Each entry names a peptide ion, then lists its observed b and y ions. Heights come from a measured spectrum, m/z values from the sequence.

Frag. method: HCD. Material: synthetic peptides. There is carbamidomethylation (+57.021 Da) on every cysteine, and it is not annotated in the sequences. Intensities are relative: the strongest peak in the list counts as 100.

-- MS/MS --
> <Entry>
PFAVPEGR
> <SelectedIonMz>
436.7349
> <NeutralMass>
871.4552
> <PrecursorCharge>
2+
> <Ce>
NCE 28
175.119 | 2 [y1]
229.622 | 1 [y4++]
232.140 | 14 [y2]
245.128 | 38 [b2]
279.156 | 1 [y5++]
316.166 | 57 [b3]
361.183 | 1 [y3]
415.234 | 17 [b4]
458.236 | 93 [y4]
512.287 | 1 [b5]
557.304 | 25 [y5]
628.341 | 100 [y6]
641.329 | 1 [b6]
775.410 | 48 [y7]

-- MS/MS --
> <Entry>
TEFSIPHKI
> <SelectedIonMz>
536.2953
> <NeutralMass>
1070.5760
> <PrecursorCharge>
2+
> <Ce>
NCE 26
132.102 | 2 [y1]
231.098 | 88 [b2]
260.197 | 14 [y2]
347.716 | 1 [y6++]
378.166 | 11 [b3]
397.256 | 6 [y3]
421.250 | 32 [y7++]
465.198 | 8 [b4]
470.748 | 4 [b8++]
485.771 | 5 [y8++]
494.309 | 71 [y4]
578.282 | 3 [b5]
607.393 | 9 [y5]
694.425 | 33 [y6]
812.394 | 5 [b7]
841.493 | 100 [y7]
940.489 | 3 [b8]
970.536 | 4 [y8]

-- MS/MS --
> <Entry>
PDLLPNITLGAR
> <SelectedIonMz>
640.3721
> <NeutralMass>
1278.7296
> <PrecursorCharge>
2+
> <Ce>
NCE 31
175.119 | 4 [y1]
213.087 | 40 [b2]
246.156 | 1 [y2]
303.178 | 2 [y3]
326.171 | 96 [b3]
416.262 | 1 [y4]
421.248 | 8 [y8++]
439.255 | 15 [b4]
477.790 | 2 [y9++]
517.309 | 5 [y5]
536.308 | 1 [b5]
630.393 | 2 [y6]
650.351 | 2 [b6]
744.436 | 3 [y7]
763.435 | 1 [b7]
841.489 | 100 [y8]
954.573 | 8 [y9]
1067.657 | 5 [y10]
1182.684 | 4 [y11]

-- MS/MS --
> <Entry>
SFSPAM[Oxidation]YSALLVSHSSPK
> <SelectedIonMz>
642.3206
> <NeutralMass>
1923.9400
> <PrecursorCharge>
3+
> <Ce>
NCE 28
147.113 | 15 [y1]
235.108 | 67 [b2]
244.166 | 16 [y2]
322.140 | 19 [b3]
371.198 | 12 [y7++]
418.230 | 5 [y4]
427.740 | 4 [y8++]
555.289 | 12 [y5]
563.317 | 4 [y11++]
637.265 | 4 [b6]
644.848 | 11 [y12++]
718.366 | 24 [y13++]
741.389 | 43 [y7]
753.885 | 18 [y14++]
802.411 | 96 [y15++]
845.927 | 100 [y16++]
854.473 | 28 [y8]
967.557 | 17 [y9]
1038.594 | 11 [y10]
1125.626 | 12 [y11]
1288.690 | 12 [y12]

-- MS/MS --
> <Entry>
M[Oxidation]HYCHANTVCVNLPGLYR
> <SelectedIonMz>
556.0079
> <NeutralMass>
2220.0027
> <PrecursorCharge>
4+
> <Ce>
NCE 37
175.119 | 20 [y1]
285.102 | 3 [b2]
303.174 | 25 [y5++]
338.182 | 3 [y2]
373.131 | 2 [b5++]
465.671 | 13 [b7++]
508.288 | 34 [y4]
516.195 | 33 [b8++]
565.729 | 16 [b9++]
605.341 | 100 [y5]
645.744 | 20 [b10++]
718.425 | 3 [y6]
832.468 | 3 [y7]
1130.451 | 7 [b9]

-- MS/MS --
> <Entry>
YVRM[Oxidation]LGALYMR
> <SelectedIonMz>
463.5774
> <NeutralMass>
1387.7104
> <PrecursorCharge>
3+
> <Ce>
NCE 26
175.119 | 16 [y1]
235.115 | 6 [y3++]
263.139 | 6 [b2]
291.657 | 20 [y4++]
306.159 | 22 [y2]
368.694 | 5 [b6++]
404.213 | 7 [b7++]
469.223 | 100 [y3]
563.797 | 60 [y9++]
566.276 | 6 [b4]
582.307 | 58 [y4]
613.331 | 30 [y10++]
653.344 | 43 [y5]
679.360 | 18 [b5]
710.365 | 30 [y6]
736.381 | 17 [b6]
807.418 | 46 [b7]

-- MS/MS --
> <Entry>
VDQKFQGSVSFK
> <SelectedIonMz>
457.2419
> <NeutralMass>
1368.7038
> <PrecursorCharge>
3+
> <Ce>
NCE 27
147.113 | 8 [y1]
215.103 | 14 [b2]
294.181 | 6 [y2]
381.213 | 11 [y3]
445.722 | 1 [b8++]
480.282 | 3 [y4]
514.282 | 23 [y9++]
567.314 | 6 [y5]
578.311 | 27 [y10++]
624.335 | 21 [y6]
635.825 | 100 [y11++]
752.394 | 10 [y7]
899.462 | 34 [y8]
1027.557 | 7 [y9]

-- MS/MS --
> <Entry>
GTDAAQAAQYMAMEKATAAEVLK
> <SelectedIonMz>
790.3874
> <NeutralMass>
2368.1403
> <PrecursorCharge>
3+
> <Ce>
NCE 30
147.113 | 47 [y1]
159.076 | 40 [b2]
260.197 | 44 [y2]
274.103 | 77 [b3]
345.140 | 53 [b4]
359.265 | 28 [y3]
416.178 | 54 [b5]
488.308 | 9 [y4]
544.236 | 9 [b6]
615.273 | 12 [b7]
630.382 | 11 [y6]
631.345 | 12 [y12++]
696.865 | 14 [y13++]
731.430 | 12 [y7]
778.397 | 31 [y14++]
802.467 | 50 [y8]
842.426 | 23 [y15++]
877.944 | 78 [y16++]
913.463 | 100 [y17++]
930.562 | 24 [y9]
977.492 | 51 [y18++]
1013.011 | 50 [y19++]
1048.529 | 10 [y20++]
1059.604 | 27 [y10]
1190.645 | 27 [y11]
1261.682 | 30 [y12]
1392.723 | 25 [y13]

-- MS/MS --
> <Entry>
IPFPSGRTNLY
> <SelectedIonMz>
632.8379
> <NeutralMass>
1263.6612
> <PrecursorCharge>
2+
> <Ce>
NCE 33
182.081 | 4 [y1]
211.144 | 18 [b2]
295.165 | 1 [y2]
358.213 | 6 [b3]
454.235 | 29 [y8++]
455.265 | 1 [b4]
485.759 | 2 [b9++]
527.769 | 8 [y9++]
542.297 | 1 [b5]
542.301 | 1 [b10++]
576.296 | 9 [y10++]
723.378 | 3 [y6]
810.410 | 10 [y7]
907.463 | 100 [y8]
970.510 | 1 [b9]
1054.532 | 25 [y9]
1151.584 | 7 [y10]